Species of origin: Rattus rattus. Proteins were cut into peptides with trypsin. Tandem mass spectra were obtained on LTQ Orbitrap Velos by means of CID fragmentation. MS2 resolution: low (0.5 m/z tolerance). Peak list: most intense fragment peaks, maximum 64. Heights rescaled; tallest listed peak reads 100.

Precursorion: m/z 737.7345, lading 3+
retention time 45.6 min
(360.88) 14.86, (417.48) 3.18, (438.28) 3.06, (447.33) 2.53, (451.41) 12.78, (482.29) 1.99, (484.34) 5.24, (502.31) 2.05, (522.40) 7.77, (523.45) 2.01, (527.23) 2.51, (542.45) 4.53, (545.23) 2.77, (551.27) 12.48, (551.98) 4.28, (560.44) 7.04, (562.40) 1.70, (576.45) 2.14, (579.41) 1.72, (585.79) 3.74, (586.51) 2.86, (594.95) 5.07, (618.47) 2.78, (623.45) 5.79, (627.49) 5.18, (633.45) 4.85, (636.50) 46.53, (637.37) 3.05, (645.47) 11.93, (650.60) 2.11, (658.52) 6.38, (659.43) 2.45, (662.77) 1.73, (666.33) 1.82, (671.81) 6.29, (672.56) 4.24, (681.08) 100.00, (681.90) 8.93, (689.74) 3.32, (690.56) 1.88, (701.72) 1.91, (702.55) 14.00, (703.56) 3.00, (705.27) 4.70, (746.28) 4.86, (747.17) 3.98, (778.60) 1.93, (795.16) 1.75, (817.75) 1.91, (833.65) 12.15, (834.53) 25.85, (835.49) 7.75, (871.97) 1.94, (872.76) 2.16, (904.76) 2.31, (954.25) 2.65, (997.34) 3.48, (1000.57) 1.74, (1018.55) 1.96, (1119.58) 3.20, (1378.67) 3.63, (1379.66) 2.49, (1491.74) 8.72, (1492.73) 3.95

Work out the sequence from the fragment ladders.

The neutral mass of the precursor (m/z 737.7345, 3+) is 2210.182 Da.

Series: y; read from: C-terminus; start: water plus a proton (19.018):
y1 451.41: +432.39 = K(+304.21)
y2 522.40: +70.99 = A
y3 623.45: +101.05 = T
y5 833.65: +210.20 = maybe L/I + P; order not shown
y6 904.76: +71.11 = A
Interval from the last y ion to the full peptide (MH+): 1306.43 = an unread stretch

Start at 1.007 (a proton) and follow the b series from the N-terminus:
b2 447.33: +446.32 = tentatively A + A, after taking off the terminal +304.21
b3 576.45: +129.12 = E
b4 705.27: +128.82 = E
b5 834.53: +129.26 = E
b7 1018.55: +184.02 = maybe A + L/I, or P + S; order not shown
b8 1119.58: +101.03 = T
b 1378.67: +259.09 = maybe C(+57.02) + V, or M + Q; order not shown
b 1491.74: +113.07 = L/I

Given the precursor mass, the b ion at 1119.58 and the y ion at 904.76 break bonds that are 187.86 apart: maybe G + M, or S + T; order not shown
Given the precursor mass, the b ion at 1491.74 and the y ion at 623.45 break bonds that are 97.01 apart: P

Partial sequence: <446.32>EEE<184.02>T<187.86>ALPTAK(+304.21). L stands for leucine or isoleucine, which have the same mass.

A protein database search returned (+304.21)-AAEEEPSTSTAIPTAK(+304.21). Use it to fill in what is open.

Gap 446.32 -> (+304.21)-AA (446.280)
Gap 184.02 -> PS (184.085)
Gap 187.86 -> ST (188.080)
Peptide mass: 2210.189 Da (calculated).

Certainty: secure
Fragment matches:
- 451.41: y1
- 522.40: y2
- 623.45: y3
- 360.88: y4++
- 833.65: y5
- 417.48: y5++
- 904.76: y6
- 447.33: b2
- 576.45: b3
- 705.27: b4
- 834.53: b5
- 1018.55: b7
- 1119.58: b8
- 560.44: b8++
- 1378.67: b11
- 1491.74: b12
- 702.55: y4-H2O
- 551.27: b8-H2O++
- 594.95: b9-H2O++
- 645.47: b10-H2O++
- 681.08: b11-H2O++
- 523.45: y2 isotope
- 835.49: b5 isotope
- 1379.66: b11 isotope
- 1492.73: b12 isotope